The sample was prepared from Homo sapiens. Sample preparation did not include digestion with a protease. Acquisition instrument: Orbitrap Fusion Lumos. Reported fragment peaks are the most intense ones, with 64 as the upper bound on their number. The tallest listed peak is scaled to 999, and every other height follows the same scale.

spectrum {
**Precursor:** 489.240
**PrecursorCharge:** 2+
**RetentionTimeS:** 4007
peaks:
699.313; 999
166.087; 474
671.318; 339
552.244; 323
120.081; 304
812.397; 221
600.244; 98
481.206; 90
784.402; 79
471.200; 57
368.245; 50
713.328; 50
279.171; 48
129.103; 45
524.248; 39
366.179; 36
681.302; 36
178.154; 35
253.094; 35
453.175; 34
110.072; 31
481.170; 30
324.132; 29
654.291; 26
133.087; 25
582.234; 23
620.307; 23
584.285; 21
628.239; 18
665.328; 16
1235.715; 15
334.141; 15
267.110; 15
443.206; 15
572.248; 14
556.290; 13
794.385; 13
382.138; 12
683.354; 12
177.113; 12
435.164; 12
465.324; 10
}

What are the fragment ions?
110.072 [immonium H], 120.081 [immonium F], 166.087 [y1], 253.094 [int HD], 267.110 [int EH], 279.171 [y2], 324.132 [int HDA], 334.141 [int DAF], 366.179 [b3], 382.138 [int EHD], 453.175 [int EHDA], 471.200 [int HDAF], 481.206 [b4], 524.248 [a5], 552.244 [b5], 671.318 [a6], 681.302 [b6-H2O], 699.313 [b6], 784.402 [a7], 794.385 [b7-H2O], 812.397 [b7]

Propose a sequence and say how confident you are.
{"VEHDAFIF": "99%"}

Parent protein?
Nuclear pore complex protein Nup160 (NUP160, Q12769), residues 293 to 300.

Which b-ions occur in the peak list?
b3, b4, b5, b6 and b7.

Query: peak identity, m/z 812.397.
The peak at m/z 812.397 is assigned to b7, which represents the first 7 residues (VEHDAFI), charge 1+.

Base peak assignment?
The ion b6 accounts for m/z 699.313: the first 6 residues (VEHDAF), charge 1+.